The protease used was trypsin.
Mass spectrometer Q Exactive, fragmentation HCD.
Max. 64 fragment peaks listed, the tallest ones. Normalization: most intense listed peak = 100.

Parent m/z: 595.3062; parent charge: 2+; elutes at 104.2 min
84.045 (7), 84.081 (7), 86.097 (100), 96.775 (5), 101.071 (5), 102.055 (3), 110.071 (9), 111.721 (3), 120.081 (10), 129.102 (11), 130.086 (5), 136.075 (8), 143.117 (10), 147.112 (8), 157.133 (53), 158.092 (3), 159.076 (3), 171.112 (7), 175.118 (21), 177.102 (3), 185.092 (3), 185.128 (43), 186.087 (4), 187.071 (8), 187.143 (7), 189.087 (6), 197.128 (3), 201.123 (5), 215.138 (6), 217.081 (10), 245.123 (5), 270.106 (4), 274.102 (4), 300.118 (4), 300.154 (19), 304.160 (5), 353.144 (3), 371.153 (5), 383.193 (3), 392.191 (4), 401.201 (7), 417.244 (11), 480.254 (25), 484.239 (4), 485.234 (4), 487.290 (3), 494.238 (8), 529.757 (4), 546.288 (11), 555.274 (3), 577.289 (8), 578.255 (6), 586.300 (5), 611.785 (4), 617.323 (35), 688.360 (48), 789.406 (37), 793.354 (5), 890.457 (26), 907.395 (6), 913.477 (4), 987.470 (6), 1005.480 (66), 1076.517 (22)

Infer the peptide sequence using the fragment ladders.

From precursor m/z 595.3062 and charge 2+, the neutral mass comes to 1188.598 Da.

In the y series, reading runs from the C-terminus and begins at water plus a proton (19.018):
y1 175.118: +156.100 = R
y2 304.160: +129.042 = E
y3 417.244: +113.084 = L/I
y4 546.288: +129.044 = E
y5 617.323: +71.035 = A
y6 688.360: +71.037 = A
y7 789.406: +101.046 = T
y8 890.457: +101.051 = T
y9 1005.480: +115.023 = D
y10 1076.517: +71.037 = A
From the final y ion to the whole peptide (MH+): 113.09 = L/I

b ions in order from the N-terminus, measured from a proton (1.007):
b2 185.128: +184.121 = a gap (could be A + L/I, in either order)
b3 300.154: +115.026 = D
b4 401.201: +101.047 = T

Record: peptide LADTTAAELER, matched; mass 1188.599 Da, calculated. The ladders do not distinguish L from I.

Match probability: 99%
Assigned peaks: imm. E-H2O (84.045), imm. L/I (86.097), imm. E (102.055), a2 (157.133), y1-NH3 (158.092), AD-CO internal (159.076), y1 (175.118), b2 (185.128), AD internal (187.071), DT-CO internal (189.087), DT internal (217.081), b3 (300.154), y2 (304.160), b4-H2O (383.193), b4 (401.201), y3 (417.244), b5-H2O (484.239), y9-H2O++ (494.238), y10-H2O++ (529.757), y4 (546.288), b6-H2O (555.274), precursor-H2O++ (586.300), y5 (617.323), y6 (688.360), y7 (789.406), y8 (890.457), y9-H2O (987.470), y9 (1005.480), y10 (1076.517)